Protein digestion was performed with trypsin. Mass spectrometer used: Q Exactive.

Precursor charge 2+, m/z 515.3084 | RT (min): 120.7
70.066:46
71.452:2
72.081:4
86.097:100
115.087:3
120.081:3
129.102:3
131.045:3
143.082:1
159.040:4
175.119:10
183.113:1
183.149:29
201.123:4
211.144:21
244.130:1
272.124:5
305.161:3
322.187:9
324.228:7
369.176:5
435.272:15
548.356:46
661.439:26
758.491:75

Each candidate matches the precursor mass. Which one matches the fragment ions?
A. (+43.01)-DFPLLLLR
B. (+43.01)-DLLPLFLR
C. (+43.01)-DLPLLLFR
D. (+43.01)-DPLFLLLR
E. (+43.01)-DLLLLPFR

Option: C; peptide: (+43.01)-DLPLLLFR. Per candidate, the matched b and y ions number 2 for A, 6 for B, 9 for C, 4 for D and 5 for E.

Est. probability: 0.90
Assigned peaks: 70.066 is Imm-P, 86.097 is Imm-L/I, 120.081 is Imm-F, 131.045 is a1+, 159.040 is b1+, 175.119 is y1+, 183.149 is int(LP-CO), 211.144 is int(LP), 244.130 is a2+, 272.124 is b2+, 305.161 is y2-NH3+, 322.187 is y2+, 324.228 is int(LPL), 369.176 is b3+, 435.272 is y3+, 548.356 is y4+, 661.439 is y5+, 758.491 is y6+